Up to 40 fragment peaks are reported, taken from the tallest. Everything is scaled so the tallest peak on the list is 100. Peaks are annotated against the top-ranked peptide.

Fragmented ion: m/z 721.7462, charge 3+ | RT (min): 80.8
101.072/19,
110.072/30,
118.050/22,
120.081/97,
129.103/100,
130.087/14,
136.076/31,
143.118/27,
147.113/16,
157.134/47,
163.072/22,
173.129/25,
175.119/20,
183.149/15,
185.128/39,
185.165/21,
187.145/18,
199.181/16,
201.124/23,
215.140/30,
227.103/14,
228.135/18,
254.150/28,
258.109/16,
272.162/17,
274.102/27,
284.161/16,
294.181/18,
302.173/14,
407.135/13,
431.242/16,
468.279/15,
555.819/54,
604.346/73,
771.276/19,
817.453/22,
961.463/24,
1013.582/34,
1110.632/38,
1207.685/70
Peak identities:
imm(Q)	101.07
imm(H)	110.07
imm(F)	120.08
y1-H2O+	129.10
y1-NH3+	130.09
y1+	147.11
a2+	157.13
LS-CO internal	173.13
b2+	185.13
IT-CO internal	187.15
LS internal	201.12
IT internal	215.14
EP internal	227.10
VQ internal	228.14
b3-H2O+	254.15
QE internal	258.11
b3+	272.16
PVS internal	284.16
y2+	294.18
SIT internal	302.17
y3+	431.24
b5-H2O+	468.28
y10++	555.82
y11++	604.35
y7+	817.45
y9+	1013.58
y10+	1110.63
y11+	1207.69
Best hit: ALSITLVQEPPPVSTVVHFK picked at isotope +1, fairly confident, 90%
Mods: none
Molecular formula: C101H164N24O28
Calculated monoisotopic mass: 2161.2147 Da
Organism: Homo sapiens

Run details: The sample is from Homo sapiens. Recorded for this sample: material: liver tissue; method: LC-MS/MS, Q Exactive HF. Protease: trypsin. Fragment ions were generated by HCD.